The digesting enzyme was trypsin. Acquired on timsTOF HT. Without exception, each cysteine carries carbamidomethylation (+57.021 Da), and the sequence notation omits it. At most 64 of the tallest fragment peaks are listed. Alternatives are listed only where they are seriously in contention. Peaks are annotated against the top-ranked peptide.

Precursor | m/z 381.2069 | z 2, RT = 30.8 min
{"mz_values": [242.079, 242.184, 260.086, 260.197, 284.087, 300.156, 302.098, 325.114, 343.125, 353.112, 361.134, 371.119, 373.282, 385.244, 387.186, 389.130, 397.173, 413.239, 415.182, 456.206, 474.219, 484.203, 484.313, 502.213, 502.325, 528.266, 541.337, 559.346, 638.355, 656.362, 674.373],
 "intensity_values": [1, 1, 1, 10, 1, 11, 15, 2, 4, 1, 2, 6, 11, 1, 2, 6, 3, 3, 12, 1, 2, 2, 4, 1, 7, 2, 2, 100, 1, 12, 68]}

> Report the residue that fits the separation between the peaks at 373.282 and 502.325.
Taking the difference yields 129.043, in agreement with glutamate (E), residue mass 129.043.

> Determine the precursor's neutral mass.
760.399 Da. Working: subtract the proton mass 1.00728 from the m/z, then multiply by 2.

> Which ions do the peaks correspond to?
260.197 [y2 +LK], 373.282 [y3 +I], 502.325 [y4 +E], 559.346 [y5 +G], 674.373 [y6 +D], 260.086 [b3 +SDG], 389.130 [b4 +E], 502.213 [b5 +I], 484.313 [y4-H2O], 541.337 [y5-H2O], 656.362 [y6-H2O], 242.079 [b3-H2O], 371.119 [b4-H2O], 484.203 [b5-H2O], 361.134 [a4], 474.219 [a5], 284.087 [DGE-H2O internal], 300.156 [GEI internal], 302.098 [DGE internal], 413.239 [GEIL internal], 415.182 [DGEI internal]

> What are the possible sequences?
SDGEILK (confidence 99%)